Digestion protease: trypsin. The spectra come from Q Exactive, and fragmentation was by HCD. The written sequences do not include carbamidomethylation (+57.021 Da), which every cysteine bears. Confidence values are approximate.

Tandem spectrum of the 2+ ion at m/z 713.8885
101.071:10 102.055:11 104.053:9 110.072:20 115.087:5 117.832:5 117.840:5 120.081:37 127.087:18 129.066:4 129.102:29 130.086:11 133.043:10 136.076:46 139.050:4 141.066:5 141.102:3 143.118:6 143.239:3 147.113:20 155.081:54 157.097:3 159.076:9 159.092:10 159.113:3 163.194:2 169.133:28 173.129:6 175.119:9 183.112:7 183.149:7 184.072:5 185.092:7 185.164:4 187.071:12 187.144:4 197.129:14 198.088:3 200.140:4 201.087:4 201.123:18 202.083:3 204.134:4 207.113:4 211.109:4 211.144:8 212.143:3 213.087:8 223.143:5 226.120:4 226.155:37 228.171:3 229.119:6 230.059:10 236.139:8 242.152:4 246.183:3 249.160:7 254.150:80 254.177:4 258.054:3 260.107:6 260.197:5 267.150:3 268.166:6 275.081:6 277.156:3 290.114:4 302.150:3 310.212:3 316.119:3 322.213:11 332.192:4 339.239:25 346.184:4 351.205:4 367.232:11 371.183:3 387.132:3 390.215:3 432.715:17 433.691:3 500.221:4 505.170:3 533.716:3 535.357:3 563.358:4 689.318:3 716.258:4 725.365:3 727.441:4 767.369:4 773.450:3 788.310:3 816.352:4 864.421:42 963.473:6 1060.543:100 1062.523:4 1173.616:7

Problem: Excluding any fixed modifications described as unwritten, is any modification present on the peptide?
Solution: No, nothing to report.

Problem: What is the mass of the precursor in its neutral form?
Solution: The expression (m/z − 1.00728) × 2 evaluates to 1425.762 Da.

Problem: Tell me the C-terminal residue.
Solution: R = arginine.

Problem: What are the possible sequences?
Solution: GPVLPVPGFSEATR
Conf.: 99%

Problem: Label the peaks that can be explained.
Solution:
ion	m/z
imm E	102.055
imm F	120.081
a(2)	127.087
b(2)	155.081
int. PV-CO	169.133
y(1)	175.119
int. LP-CO	183.149
int. PV	197.129
int. EA	201.087
int. LP	211.144
a(3)	226.155
b(3)-H2O	236.139
b(3)	254.150
int. PGF	302.150
int. PVL	310.212
a(4)	339.239
int. PVPG	351.205
b(4)	367.232
y(8)++	432.715
a(6)	535.357
b(6)	563.358
y(7)	767.369
y(8)	864.421
y(10)	1060.543
y(11)	1173.616

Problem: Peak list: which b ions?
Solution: b2, b3, b4 and b6.

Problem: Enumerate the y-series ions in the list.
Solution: y1, y7, y8, y10 and y11.

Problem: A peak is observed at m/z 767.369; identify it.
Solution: m/z 767.369, ion y(7), the last 7 residues (GFSEATR), charge 1+.

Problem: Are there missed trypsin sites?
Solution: Zero missed sites.